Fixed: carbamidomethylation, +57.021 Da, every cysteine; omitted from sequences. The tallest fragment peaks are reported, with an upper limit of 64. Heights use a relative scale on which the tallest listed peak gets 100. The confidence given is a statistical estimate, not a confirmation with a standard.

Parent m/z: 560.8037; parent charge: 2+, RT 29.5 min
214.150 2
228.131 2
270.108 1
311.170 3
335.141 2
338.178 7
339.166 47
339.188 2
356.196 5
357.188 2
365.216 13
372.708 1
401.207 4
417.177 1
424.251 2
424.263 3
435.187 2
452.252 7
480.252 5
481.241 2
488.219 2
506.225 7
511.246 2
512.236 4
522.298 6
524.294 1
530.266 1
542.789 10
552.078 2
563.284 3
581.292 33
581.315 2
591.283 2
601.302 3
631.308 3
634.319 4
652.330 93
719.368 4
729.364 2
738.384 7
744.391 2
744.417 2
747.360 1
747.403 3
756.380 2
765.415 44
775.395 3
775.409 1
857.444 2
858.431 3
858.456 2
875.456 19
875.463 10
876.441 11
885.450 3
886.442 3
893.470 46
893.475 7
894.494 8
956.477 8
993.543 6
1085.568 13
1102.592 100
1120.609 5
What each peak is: 228.131 b2; 338.178 b3-18; 339.166 b3-17; 356.196 b3; 365.216 y3; 435.187 int ATDF; 452.252 b4-17; 480.252 y4; 522.298 b5-18; 563.284 y5-18; 581.292 y5; 634.319 y6-18; 652.330 y6; 738.384 b7-18; 747.403 y7-18; 756.380 b7; 765.415 y7; 875.463 y8-18; 876.441 y8-17; 885.450 b8-18; 886.442 b8-17; 893.475 y8; 956.477 b9-18
Suggested sequence: QVQIATDFAK [secure, 99%]
PTMs: none
Formula: C50H81N13O16
Theoretical neutral mass: 1119.5924 Da
Backbone bonds with an ion: 6 of 9
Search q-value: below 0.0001
Protein match: DUF1993 domain-containing protein (CCNA_03769, A0A0H3CD32)
Position in protein: 56-65
Species: Caulobacter vibrioides
Neutral mass: 1119.593 Da

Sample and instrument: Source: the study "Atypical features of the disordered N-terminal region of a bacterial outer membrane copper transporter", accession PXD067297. The sample was taken from Caulobacter vibrioides NA1000. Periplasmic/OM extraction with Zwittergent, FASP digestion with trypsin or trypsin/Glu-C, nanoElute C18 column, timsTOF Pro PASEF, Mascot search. The sample: strain: NA1000; medium: PYE. Enzyme: trypsin. Instrument | timsTOF Pro.